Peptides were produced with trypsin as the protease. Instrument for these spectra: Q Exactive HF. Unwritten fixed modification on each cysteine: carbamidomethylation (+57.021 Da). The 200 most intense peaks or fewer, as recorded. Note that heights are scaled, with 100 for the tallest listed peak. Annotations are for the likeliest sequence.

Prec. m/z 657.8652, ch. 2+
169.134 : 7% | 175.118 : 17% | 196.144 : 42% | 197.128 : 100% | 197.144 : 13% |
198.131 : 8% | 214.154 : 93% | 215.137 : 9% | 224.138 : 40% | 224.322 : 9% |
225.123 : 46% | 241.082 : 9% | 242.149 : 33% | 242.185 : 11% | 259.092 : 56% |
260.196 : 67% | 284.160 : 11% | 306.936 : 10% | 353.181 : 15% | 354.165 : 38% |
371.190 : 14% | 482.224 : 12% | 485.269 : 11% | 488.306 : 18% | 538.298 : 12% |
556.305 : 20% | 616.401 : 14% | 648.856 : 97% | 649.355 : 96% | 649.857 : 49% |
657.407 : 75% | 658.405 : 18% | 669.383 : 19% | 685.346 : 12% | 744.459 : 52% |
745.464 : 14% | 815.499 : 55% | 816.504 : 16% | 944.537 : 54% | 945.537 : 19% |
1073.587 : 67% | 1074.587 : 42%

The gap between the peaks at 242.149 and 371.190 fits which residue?
The two peaks differ by 129.041; this matches glutamate (E), residue mass 129.043.

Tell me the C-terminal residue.
The residue is lysine (K).

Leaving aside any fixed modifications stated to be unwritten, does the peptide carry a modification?
No reportable modification.

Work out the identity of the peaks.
{"260.196": "y_2 +IK", "488.306": "y_4 +VE", "616.401": "y_5 +K", "744.459": "y_7 +GA", "815.499": "y_8 +A", "944.537": "y_9 +E", "1073.587": "y_10 +E", "242.149": "b_2 +QL", "371.190": "b_3 +E", "242.185": "y_2-H2O", "224.138": "b_2-H2O", "225.123": "b_2-NH3", "353.181": "b_3-H2O", "354.165": "b_3-NH3", "482.224": "b_4-H2O", "214.154": "a_2", "648.856": "p-H2O++", "241.082": "int(EE-H2O)", "259.092": "int(EE)", "649.355": "p-H2O++ isotope", "649.857": "p-H2O++ 2nd isotope", "745.464": "y_7 isotope", "816.504": "y_8 isotope", "945.537": "y_9 isotope", "1074.587": "y_10 isotope"}

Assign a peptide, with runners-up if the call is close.
QLEEAGAKVEIK
Reliability: 99%

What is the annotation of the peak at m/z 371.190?
The peak at m/z 371.190 comes from b_3, that is, the first 3 residues (QLE), charge 1+.